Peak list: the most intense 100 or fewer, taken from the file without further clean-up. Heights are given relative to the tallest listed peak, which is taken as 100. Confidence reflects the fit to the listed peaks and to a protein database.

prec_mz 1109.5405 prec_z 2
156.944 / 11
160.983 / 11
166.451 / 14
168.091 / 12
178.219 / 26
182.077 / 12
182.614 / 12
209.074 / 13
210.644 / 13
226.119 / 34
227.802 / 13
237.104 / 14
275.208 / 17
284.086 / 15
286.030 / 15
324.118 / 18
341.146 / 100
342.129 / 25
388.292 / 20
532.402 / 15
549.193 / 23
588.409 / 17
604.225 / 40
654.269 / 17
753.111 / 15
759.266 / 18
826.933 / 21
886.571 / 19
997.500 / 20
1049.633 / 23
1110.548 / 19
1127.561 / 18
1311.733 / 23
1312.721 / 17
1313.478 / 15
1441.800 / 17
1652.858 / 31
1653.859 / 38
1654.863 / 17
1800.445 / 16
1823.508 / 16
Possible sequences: {"(pyro)-QNPQDPDEFDYANITVLKK": "probable, 90%"}
Modifications: cyclisation to pyroglutamate on the N-terminus
Mass error: +3.4 ppm
Intensity explained: 51%
Cleavages seen: 7 of 18
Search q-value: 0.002
Source protein: VWFA domain-containing protein (Fjoh_2058, A5FI82)
Position in protein: 1083-1101
Residues whose order the peaks leave open: Q1-D5, P6-E8, F9-D10, A12-I14, T15-V16
Matched peaks:
275.208 → y2
388.292 → y3
588.409 → y5
886.571 → y8
1049.633 → y9
1311.733 → y11
1652.858 → y14
826.933 → y14++
549.193 → b5-NH3
324.118 → internal-PDE-H2O
341.146 → internal-PQD
342.129 → internal-PDE
604.225 → internal-PDEFD
1653.859 → y14 isotope
1654.863 → y14 2nd isotope

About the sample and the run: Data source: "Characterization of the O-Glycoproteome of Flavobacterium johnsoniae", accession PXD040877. Organism: Flavobacterium johnsoniae UW101. Experimental condition: strain: UW101; extract: SDS-PAGE gel bands, trypsin digest. The digestion used trypsin. The peptides were measured on Orbitrap Fusion Lumos.